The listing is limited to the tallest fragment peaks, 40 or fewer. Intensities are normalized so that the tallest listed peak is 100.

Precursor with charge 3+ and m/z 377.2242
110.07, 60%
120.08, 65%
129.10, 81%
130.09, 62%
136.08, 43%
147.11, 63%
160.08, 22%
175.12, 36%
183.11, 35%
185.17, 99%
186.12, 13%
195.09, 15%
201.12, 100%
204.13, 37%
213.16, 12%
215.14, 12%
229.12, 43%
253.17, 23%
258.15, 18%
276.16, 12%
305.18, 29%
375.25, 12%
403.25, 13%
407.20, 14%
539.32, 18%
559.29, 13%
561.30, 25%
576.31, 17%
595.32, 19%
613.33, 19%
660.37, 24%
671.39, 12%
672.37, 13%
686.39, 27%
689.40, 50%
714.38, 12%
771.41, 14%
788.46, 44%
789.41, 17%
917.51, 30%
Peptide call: LVEVIRDTGK
Probability correct: 99%
Modified residues: none
Formula: C49H88N14O16
Monoisotopic mass: 1128.6503 Da
Share of listed intensity explained: 45%
Backbone bonds with an ion: 7 of 9
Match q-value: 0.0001
Taxon: Fusobacterium nucleatum
Precursor neutral mass: 1128.651 Da
Order taken from the database: L1-V2, R6-D7
Peak labels: 185.17: a2 | 129.10: y1-H2O | 147.11: y1 | 130.09: y1-NH3 | 689.40: y6 | 788.46: y7 | 204.13: y2 | 917.51: y8 | 305.18: y3 | 576.31: y5 | 672.37: y6-NH3 | 559.29: y5-NH3 | 186.12: y2-H2O | 213.16: b2 | 671.39: y6-H2O

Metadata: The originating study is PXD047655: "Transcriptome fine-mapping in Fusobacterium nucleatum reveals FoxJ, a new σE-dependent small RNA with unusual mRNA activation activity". Species of origin: Fusobacterium nucleatum subsp. nucleatum ATCC 23726. Conditions of this sample: strain: ATCC 23726; material: cells; genome: NZ_CP028109.1. Proteins were digested with trypsin. The instrument in this experiment was Orbitrap Fusion; ions were fragmented by HCD.